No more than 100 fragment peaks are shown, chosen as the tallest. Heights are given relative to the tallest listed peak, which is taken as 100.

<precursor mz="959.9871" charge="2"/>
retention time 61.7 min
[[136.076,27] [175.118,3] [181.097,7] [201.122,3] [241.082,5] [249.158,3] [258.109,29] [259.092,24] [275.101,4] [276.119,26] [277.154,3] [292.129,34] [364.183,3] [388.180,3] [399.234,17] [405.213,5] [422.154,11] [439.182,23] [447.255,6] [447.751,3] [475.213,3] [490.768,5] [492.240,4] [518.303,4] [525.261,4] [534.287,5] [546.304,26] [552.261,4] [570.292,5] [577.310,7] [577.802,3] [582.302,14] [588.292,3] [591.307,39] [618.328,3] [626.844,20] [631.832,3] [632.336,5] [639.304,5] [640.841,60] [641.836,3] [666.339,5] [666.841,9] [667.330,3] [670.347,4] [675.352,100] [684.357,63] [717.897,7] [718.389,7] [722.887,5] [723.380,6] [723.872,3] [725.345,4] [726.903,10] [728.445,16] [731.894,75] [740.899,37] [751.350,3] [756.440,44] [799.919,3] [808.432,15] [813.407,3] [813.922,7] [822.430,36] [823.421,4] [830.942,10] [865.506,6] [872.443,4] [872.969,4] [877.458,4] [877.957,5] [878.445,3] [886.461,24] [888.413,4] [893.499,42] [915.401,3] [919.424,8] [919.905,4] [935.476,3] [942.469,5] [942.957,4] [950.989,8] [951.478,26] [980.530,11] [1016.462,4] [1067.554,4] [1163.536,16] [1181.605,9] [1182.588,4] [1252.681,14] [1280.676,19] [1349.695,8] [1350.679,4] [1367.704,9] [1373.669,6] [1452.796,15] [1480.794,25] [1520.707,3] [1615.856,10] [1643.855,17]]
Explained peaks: 675.352: b12-H2O^2, 731.894: b13-H2O^2, 684.357: b12^2, 640.841: b11^2, 756.440: b6, 893.499: b7, 591.307: b10^2, 740.899: b13^2, 822.430: b14^2, 292.129: internal-YQ, 258.109: y2-H2O, 136.076: Y immonium, 546.304: b4, 951.478: precursor-NH3^2, 276.119: y2, 1480.794: b13, 886.461: b15^2, 259.092: y2-NH3, 439.182: y3, 1280.676: b11, 399.234: b3, 1643.855: b14, 1163.536: y10, 728.445: a6, 1452.796: a13, 1252.681: a11, 582.302: b10-H2O^2, 422.154: y3-NH3, 980.530: b8, 1615.856: a14, 1367.704: b12, 1181.605: b10, 950.989: precursor-H2O^2, 1349.695: b12-H2O, 813.922: b14-NH3^2, 865.506: a7, 1373.669: y12, 490.768: b8^2, 877.957: b15-H2O^2+i, 632.336: b11-H2O^2+i, 639.304: y5, 534.287: b9^2, 405.213: internal-LYQ, 877.458: b15-H2O^2, 1350.679: b12-NH3, 1067.554: b9, 552.261: y4, 631.832: b11-H2O^2, 388.180: internal-SSNV, 201.122: internal-SL, 277.154: internal-LY, 249.158: internal-LY-CO
Sequence: RIEFPIHSSNVSLYQE (0.99)
Chemical formula: C86H131N23O27 | Mass error: +0.6 ppm | Share of listed intensity explained: 81% | Bond coverage: 12 of 15 | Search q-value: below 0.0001 | Source protein: Large ribosomal subunit protein uL24c (rpl24, D1J741) | Protein positions: 68-83 | Taxon: Ectocarpus siliculosus | Precursor neutral mass: 1917.960 Da | Order taken from the database: R1-E3, P5-I6

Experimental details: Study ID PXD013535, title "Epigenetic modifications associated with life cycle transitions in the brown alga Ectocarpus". The sample analysed here came from Ectocarpus siliculosus. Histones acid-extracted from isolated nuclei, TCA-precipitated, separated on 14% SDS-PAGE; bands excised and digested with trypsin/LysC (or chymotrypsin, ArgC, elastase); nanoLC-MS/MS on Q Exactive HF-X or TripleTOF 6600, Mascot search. Recorded for this sample: strain: Ec32; material: histones from isolated nuclei; extract: acid-extracted histones, SDS-PAGE gel band, protease digest. Cleavage enzyme: trypsin. These are HCD spectra acquired on Q Exactive HF-X.